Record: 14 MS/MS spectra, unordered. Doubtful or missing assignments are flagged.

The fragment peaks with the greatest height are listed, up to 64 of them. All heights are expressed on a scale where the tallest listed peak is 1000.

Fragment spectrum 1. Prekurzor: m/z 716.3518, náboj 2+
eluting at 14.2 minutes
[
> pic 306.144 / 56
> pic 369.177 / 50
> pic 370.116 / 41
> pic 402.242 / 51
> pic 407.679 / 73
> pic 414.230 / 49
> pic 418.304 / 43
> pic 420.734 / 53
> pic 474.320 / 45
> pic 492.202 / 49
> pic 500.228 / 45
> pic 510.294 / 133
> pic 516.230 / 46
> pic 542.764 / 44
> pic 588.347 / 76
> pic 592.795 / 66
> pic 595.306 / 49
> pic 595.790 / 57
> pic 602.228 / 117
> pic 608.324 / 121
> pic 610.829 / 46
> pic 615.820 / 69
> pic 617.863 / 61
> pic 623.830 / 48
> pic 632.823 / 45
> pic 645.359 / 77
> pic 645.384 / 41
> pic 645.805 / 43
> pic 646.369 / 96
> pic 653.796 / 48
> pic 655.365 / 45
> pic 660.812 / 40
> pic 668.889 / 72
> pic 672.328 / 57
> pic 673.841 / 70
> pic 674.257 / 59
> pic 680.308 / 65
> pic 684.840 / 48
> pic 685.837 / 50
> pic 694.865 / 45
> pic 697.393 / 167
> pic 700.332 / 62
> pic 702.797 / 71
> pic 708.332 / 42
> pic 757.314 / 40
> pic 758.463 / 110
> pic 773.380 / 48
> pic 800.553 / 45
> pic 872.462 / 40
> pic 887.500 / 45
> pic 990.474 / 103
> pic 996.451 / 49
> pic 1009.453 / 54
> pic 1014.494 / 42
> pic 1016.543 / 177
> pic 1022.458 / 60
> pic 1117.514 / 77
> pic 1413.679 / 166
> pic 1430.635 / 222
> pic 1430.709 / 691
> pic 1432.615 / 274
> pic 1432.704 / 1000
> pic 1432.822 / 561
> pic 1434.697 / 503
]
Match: SEAQEEIGDLK(+57.02)R
Confidence in the match: less likely
Runners-up: SEAQEEIGD(+57.02)LKR [less likely]
The fragments leave the site open.
What each peak is, assuming the first: {"588.347": "y4", "608.324": "y10++", "645.359": "y5", "674.257": "b6", "758.463": "y6", "887.500": "y7", "1016.543": "y8"}

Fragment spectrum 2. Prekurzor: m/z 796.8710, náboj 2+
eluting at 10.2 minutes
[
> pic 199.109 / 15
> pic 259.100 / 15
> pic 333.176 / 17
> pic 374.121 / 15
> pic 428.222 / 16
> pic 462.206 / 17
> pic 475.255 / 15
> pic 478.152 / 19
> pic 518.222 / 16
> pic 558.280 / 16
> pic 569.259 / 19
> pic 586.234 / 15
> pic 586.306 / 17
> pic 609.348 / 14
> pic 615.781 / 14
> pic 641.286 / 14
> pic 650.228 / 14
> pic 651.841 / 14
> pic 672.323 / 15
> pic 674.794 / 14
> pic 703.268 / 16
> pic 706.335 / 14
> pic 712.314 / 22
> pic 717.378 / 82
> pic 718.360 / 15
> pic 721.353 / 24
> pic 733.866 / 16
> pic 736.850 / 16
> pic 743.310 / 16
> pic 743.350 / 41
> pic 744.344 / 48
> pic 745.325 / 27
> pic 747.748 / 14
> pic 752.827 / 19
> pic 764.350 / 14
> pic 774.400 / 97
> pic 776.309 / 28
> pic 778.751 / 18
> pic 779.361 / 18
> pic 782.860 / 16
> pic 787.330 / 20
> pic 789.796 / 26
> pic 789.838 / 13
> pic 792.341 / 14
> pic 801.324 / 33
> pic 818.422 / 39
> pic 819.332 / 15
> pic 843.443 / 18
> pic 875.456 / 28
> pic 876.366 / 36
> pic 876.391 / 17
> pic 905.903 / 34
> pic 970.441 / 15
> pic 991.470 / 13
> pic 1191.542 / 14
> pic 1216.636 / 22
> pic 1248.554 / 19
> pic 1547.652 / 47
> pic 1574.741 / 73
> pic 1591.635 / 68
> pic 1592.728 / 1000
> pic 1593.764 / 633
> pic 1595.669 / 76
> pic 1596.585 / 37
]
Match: SKEEEDTPGSSLE(+57.02)K
Confidence in the match: less likely
What each peak is: {"199.109": "b2-NH3", "333.176": "y2", "586.234": "b5-NH3", "615.781": "y11-H2O++", "744.344": "y13-H2O++", "774.400": "y7", "801.324": "b7-H2O", "819.332": "b7", "875.456": "y8", "1248.554": "y11", "1592.728": "p"}

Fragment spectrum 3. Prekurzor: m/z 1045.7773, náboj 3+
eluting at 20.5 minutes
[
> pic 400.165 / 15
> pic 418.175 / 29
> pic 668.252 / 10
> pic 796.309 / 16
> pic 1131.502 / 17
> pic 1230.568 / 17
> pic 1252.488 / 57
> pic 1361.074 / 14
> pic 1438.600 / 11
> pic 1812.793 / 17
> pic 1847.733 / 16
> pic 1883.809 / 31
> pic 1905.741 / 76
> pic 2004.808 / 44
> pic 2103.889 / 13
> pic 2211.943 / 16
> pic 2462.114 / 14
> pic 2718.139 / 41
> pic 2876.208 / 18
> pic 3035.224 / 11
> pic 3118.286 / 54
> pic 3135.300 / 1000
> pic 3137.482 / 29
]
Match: VC(+57.02)SAPC(+57.02)SGNVVVGT(-18.01)PNAC(+57.02)APC(+57.02)AGAGAC(+57.02)SGGC(+57.02)K
Confidence in the match: less likely
What each peak is: {"400.165": "b4-H2O", "418.175": "b4", "668.252": "y6", "796.309": "y8", "1131.502": "b11", "1230.568": "b12", "1252.488": "y13", "1438.600": "y30++", "1812.793": "b18", "1883.809": "b19", "1905.741": "y20", "2004.808": "y21", "2103.889": "y22", "2211.943": "b22", "2718.139": "y28", "2876.208": "y30", "3135.300": "p"}

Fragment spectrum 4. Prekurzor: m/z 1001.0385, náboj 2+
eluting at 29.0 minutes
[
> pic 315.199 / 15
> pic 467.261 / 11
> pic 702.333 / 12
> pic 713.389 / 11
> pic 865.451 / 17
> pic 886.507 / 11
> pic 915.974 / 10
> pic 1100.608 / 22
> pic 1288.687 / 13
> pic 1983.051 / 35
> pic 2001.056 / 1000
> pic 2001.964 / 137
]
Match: GITNVDLSTVDKDQSIAPK
Confidence in the match: highly likely
Matched intensity: 86%
What each peak is: {"315.199": "y3", "467.261": "b5-H2O", "713.389": "b7", "865.451": "y16++", "886.507": "y8", "915.974": "y17++", "1100.608": "y10", "1288.687": "y12", "2001.056": "p"}

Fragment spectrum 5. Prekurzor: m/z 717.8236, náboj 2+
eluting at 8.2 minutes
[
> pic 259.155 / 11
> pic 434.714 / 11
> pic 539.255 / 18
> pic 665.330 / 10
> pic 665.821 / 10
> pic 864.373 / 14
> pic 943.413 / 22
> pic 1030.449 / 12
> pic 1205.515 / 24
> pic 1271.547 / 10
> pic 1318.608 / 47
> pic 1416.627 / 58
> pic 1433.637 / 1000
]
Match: DLQ(+0.98)GRDEQSEEK
Confidence in the match: about even
Runners-up: DLQGRDEQ(+0.98)SEEK [less likely]; DLQGR(+0.98)DEQSEEK [less likely]
The fragments leave the site open.
What each peak is, assuming the first: {"864.373": "y7", "943.413": "b8", "1030.449": "b9"}

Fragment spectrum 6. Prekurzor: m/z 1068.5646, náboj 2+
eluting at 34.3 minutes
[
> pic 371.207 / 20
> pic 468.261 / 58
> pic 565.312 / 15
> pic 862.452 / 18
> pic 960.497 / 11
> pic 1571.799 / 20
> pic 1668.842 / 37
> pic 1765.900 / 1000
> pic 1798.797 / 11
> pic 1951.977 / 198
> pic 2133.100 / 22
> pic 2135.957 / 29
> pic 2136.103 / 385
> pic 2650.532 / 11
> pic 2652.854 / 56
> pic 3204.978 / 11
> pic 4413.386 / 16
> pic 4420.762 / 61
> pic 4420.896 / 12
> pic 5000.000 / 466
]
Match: IAWPPPAELGGSGSALEE(+57.02)GIK
Confidence in the match: less likely
Runners-up: IAWPPPAELGGSGSALE(+57.02)EGIK [less likely]
The fragments leave the site open.
What each peak is, assuming the first: {"371.207": "b3", "468.261": "b4", "565.312": "b5", "862.452": "b8", "960.497": "y9", "1571.799": "y16", "1668.842": "y17", "1765.900": "y18", "1951.977": "y19", "2136.103": "p"}

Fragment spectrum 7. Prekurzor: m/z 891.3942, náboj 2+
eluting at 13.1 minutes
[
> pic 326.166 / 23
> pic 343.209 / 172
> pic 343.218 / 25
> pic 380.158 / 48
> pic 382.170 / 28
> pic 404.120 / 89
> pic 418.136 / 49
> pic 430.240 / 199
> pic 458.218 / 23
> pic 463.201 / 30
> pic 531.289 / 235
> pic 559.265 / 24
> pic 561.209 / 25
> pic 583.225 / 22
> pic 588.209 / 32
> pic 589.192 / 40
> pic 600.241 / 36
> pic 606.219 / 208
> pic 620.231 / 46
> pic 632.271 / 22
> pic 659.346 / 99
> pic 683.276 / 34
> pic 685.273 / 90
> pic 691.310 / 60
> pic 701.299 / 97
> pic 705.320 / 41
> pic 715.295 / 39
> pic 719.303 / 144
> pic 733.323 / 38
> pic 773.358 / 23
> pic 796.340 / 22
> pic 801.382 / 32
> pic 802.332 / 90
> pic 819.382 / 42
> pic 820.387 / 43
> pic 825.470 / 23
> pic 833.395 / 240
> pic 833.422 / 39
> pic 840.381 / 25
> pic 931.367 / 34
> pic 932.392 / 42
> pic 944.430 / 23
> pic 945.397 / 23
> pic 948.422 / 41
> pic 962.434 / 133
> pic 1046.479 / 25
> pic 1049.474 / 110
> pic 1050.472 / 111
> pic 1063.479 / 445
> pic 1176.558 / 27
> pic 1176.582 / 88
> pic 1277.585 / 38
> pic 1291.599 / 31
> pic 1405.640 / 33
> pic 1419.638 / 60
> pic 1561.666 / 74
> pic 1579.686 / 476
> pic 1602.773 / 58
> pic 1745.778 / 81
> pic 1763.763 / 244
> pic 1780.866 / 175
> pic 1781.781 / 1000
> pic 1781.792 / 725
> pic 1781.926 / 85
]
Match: TTC(+57.02)QDITE(+14.02)C(+57.02)QTSPAR
Confidence in the match: highly likely
Matched intensity: 56%
What each peak is: {"343.209": "y3", "404.120": "internal-C(+57.02)QD", "430.240": "y4", "531.289": "y5", "588.209": "b5-H2O", "589.192": "b5-NH3", "606.219": "b5", "659.346": "y6", "691.310": "a6", "701.299": "b6-H2O", "719.303": "b6", "802.332": "b7-H2O", "819.382": "y7", "820.387": "y7 iso1", "944.430": "y8-H2O", "945.397": "b8-H2O", "962.434": "y8", "1063.479": "y9", "1176.558": "y10", "1291.599": "y11", "1561.666": "y13-H2O", "1579.686": "y13", "1781.781": "p"}

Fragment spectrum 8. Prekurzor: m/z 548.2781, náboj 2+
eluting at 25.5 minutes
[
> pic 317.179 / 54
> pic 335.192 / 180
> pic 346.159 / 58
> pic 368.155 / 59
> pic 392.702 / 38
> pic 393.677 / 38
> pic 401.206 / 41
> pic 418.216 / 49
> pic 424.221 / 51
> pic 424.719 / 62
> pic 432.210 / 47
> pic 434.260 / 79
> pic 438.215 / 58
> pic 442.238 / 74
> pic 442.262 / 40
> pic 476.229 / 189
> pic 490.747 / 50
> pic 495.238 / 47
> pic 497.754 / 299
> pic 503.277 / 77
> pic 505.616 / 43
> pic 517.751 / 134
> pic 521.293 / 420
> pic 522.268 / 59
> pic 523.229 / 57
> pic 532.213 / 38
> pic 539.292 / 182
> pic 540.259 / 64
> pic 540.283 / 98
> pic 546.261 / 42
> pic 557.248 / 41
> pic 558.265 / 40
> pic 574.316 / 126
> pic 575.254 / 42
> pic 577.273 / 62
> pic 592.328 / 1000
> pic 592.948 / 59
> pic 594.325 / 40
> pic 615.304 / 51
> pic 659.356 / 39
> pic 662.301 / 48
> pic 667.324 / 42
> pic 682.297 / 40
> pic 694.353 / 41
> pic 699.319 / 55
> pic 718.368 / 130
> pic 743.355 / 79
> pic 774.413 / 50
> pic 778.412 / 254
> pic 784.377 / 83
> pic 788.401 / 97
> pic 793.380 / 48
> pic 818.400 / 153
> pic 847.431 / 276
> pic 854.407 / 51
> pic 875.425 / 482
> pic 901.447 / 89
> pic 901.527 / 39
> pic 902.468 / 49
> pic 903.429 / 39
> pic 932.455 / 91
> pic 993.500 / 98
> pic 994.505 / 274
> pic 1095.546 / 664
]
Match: TFS(-18.01)WASVTSK
Confidence in the match: highly likely
Matched intensity: 53%
What each peak is: {"317.179": "y3-H2O", "335.192": "y3", "424.221": "y8++", "434.260": "y4", "497.754": "y9++", "503.277": "y5-H2O", "521.293": "y5", "557.248": "b5-H2O", "574.316": "y6-H2O", "575.254": "b5", "592.328": "y6", "662.301": "b6", "743.355": "b7-H2O", "778.412": "y7", "847.431": "y8", "994.505": "y9", "1095.546": "p"}

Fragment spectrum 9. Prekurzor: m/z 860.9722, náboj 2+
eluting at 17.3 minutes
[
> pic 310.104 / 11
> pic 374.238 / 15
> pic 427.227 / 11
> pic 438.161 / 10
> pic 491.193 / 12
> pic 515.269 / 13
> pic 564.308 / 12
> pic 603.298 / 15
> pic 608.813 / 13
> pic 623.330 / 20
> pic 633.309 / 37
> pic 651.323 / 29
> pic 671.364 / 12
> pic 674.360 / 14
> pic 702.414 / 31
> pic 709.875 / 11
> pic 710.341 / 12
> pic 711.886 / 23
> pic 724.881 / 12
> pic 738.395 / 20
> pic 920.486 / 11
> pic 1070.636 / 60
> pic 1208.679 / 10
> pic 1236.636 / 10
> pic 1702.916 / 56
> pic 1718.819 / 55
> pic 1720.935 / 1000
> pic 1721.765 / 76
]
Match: (+57.02)-LQQSHPLSASQIQVK
Confidence in the match: less likely
What each peak is: {"374.238": "y3", "427.227": "b3", "608.813": "b11-H2O++", "623.330": "a5", "633.309": "b5-H2O", "651.323": "b5", "674.360": "b12++", "702.414": "y6", "711.886": "y13++", "738.395": "b13++", "1070.636": "y10", "1720.935": "p"}

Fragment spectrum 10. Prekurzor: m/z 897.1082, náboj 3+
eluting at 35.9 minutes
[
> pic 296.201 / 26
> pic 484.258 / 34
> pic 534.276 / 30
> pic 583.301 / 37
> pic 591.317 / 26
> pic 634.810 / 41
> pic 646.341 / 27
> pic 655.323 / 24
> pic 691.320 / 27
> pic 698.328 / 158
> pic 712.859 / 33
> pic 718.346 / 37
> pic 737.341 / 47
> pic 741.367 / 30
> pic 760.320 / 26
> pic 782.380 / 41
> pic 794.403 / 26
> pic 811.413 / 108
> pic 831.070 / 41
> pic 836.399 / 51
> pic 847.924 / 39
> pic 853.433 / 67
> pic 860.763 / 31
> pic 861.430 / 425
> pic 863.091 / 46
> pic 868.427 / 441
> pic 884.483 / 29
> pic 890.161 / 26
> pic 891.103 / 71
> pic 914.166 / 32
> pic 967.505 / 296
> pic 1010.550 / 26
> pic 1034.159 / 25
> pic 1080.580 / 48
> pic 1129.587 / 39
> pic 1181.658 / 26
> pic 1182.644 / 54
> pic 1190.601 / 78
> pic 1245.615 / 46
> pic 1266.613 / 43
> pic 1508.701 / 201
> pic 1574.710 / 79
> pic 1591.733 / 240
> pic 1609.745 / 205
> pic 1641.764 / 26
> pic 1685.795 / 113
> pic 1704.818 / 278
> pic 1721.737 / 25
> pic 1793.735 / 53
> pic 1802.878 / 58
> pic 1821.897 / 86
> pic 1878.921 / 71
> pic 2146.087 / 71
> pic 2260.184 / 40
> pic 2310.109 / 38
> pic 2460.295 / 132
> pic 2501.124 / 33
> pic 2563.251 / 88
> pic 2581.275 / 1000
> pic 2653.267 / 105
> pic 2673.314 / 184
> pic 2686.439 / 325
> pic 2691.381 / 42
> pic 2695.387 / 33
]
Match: SITEEIGHAQEANQTLVGIDWQHL
Confidence in the match: highly likely
Matched intensity: 38%
What each peak is: {"484.258": "y8++", "583.301": "y4", "591.317": "y10++", "646.341": "y11-H2O++", "655.323": "b6-H2O", "698.328": "y5", "811.413": "y6", "868.427": "y7", "891.103": "p-H2O+++", "967.505": "y8", "1080.580": "y9", "1266.613": "b12", "1508.701": "b14", "1591.733": "b15-H2O", "1609.745": "b15", "1704.818": "b16-H2O", "1821.897": "b17", "1878.921": "b18"}

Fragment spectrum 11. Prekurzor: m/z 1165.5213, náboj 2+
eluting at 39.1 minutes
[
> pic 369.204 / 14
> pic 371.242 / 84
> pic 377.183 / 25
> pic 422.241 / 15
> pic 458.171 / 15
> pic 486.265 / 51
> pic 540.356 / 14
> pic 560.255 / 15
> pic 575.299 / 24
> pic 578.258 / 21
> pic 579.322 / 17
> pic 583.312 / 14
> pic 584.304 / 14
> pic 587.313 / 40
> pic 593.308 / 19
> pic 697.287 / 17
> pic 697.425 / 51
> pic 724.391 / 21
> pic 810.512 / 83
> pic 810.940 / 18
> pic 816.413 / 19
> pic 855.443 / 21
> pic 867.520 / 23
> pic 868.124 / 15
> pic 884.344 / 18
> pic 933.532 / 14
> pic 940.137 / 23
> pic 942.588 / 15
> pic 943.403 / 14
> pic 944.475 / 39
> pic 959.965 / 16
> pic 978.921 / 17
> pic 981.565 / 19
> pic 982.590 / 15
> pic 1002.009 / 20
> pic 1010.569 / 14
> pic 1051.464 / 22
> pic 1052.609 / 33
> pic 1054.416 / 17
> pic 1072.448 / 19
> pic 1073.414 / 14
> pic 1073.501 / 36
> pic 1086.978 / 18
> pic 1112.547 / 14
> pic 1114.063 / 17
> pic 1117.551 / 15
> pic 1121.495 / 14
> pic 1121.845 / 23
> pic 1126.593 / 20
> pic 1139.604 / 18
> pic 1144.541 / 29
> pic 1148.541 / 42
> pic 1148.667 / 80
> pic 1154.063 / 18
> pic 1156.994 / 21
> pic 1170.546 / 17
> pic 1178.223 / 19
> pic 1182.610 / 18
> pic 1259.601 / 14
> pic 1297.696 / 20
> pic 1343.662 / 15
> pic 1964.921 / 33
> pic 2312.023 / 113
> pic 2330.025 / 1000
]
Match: ASAFNSW(+31.99)FENAEEDLTDPVR
Confidence in the match: highly likely
Matched intensity: 55%
What each peak is: {"371.242": "y3", "377.183": "b4", "486.265": "y4", "560.255": "b6-H2O", "578.258": "b6", "587.313": "y5", "943.403": "b8", "944.475": "y8", "1054.416": "b9-H2O", "1072.448": "b9", "1073.501": "y9", "1121.495": "y19-NH3++", "1144.541": "y10", "1156.994": "p-NH3++", "2330.025": "p"}

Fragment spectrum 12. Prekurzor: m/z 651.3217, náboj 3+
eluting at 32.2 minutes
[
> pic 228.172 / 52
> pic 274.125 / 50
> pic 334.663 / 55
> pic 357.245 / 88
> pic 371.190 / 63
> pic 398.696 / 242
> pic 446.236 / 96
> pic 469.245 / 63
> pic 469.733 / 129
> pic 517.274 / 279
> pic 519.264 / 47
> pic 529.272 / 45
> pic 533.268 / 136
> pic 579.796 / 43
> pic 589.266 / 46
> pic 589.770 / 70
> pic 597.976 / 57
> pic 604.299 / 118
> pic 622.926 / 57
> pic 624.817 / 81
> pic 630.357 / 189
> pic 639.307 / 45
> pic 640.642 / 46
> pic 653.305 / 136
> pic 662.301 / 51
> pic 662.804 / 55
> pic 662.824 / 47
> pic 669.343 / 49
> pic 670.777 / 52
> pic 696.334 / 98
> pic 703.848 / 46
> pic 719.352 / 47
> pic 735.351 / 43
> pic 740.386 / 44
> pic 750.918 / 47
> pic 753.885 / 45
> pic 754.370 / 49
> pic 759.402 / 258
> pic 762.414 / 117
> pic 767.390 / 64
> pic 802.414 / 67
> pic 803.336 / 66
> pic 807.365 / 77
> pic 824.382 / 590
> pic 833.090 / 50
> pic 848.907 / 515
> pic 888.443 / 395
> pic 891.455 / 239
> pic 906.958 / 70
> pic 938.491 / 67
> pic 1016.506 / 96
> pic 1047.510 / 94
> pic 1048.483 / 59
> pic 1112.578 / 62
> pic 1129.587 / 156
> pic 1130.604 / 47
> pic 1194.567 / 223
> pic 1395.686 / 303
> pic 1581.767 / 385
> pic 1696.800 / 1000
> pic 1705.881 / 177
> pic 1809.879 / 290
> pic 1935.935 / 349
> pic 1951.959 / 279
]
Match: AAIDWFDGK(+57.02)EFSGNPIK
Confidence in the match: about even
Runners-up: AAIDWFD(+57.02)GKEFSGNPIK [less likely]
The fragments leave the site open.
What each peak is, assuming the first: {"228.172": "a3", "357.245": "y3", "371.190": "b4", "446.236": "y8++", "624.817": "y11++", "762.414": "y7", "848.907": "y14++", "891.455": "y8", "1395.686": "y12", "1581.767": "y13", "1696.800": "y14", "1809.879": "y15", "1951.959": "p"}

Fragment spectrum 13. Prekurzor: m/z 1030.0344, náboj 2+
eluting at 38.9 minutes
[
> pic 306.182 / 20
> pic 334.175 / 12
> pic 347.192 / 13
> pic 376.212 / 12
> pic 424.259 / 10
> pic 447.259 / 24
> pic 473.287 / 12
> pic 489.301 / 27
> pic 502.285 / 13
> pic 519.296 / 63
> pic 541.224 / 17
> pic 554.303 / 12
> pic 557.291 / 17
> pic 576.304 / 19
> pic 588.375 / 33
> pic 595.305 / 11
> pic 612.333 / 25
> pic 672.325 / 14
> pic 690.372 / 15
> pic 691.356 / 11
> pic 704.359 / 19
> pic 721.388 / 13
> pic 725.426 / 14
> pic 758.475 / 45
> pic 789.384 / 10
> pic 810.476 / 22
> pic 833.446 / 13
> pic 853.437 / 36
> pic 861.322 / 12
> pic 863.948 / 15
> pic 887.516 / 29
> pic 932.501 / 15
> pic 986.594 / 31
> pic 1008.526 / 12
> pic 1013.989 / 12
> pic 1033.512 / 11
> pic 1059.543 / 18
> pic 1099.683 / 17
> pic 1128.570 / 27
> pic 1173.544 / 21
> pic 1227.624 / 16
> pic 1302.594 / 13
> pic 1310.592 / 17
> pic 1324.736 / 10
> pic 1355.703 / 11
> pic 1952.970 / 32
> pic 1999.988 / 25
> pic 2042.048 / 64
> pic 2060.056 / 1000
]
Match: (+57.02)-LYLEQQVQFYETIAEK
Confidence in the match: about even
What each peak is: {"306.182": "a2", "334.175": "b2", "347.192": "y3", "447.259": "b3", "576.304": "b4", "690.372": "y6", "704.359": "b5", "853.437": "y7", "1059.543": "b8", "1128.570": "y9", "1227.624": "y10", "1355.703": "y11"}

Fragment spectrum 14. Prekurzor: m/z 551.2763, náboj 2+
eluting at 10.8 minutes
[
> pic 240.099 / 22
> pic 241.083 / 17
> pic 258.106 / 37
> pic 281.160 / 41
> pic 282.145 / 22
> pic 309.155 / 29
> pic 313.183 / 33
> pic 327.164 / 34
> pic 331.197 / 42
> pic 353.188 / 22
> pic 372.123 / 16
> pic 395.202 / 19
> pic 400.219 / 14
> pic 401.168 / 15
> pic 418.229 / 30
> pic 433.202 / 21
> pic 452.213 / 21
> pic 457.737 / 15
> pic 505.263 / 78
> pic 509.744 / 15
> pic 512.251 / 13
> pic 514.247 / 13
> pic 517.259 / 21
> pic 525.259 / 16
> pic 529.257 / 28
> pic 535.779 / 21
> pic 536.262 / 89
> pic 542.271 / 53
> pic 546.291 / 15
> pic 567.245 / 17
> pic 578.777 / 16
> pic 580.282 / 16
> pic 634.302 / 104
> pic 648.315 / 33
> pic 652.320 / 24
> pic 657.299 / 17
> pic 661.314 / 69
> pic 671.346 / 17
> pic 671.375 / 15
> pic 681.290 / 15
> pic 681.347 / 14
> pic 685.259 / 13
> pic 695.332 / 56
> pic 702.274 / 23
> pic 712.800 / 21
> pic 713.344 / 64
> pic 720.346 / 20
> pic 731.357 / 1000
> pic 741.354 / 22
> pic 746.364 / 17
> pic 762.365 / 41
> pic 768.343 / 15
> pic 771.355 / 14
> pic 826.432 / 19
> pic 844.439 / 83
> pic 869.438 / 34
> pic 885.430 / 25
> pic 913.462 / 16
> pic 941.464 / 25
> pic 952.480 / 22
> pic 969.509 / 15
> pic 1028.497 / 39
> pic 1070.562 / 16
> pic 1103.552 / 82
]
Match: TSS(-18.01)LPESSPSK
Confidence in the match: about even
Runners-up: T(-18.01)SSLPESSPSK [less likely]; TS(-18.01)SLPESSPSK [less likely]
The fragments leave the site open.
What each peak is, assuming the first: {"240.099": "b3-H2O", "258.106": "b3", "313.183": "y3-H2O", "331.197": "y3", "353.188": "b4-H2O", "400.219": "y4-H2O", "401.168": "internal-PESS", "418.229": "y4", "505.263": "y5", "542.271": "p-H2O++", "634.302": "y6", "713.344": "y7-H2O", "731.357": "y7", "771.355": "b8", "826.432": "y8-H2O", "844.439": "y8", "913.462": "y9"}

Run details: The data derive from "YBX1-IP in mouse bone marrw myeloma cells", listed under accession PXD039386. Derived from Mus musculus. Cell lysis, YBX1 immunoprecipitation, SDS-PAGE, in-gel reduction (DTT), alkylation (iodoacetamide) and trypsin digestion, peptide extraction with acetonitrile/formic acid; LC-MS/MS on Q Exactive HF. Recorded for this sample: material: bone marrow myeloma cells; treatment: immunoprecipitation with anti-YBX1 antibody; extract: YBX1 immunoprecipitate, in-gel trypsin digest. Digestion was done with trypsin. Run on Q Exactive HF, fragmented with CID.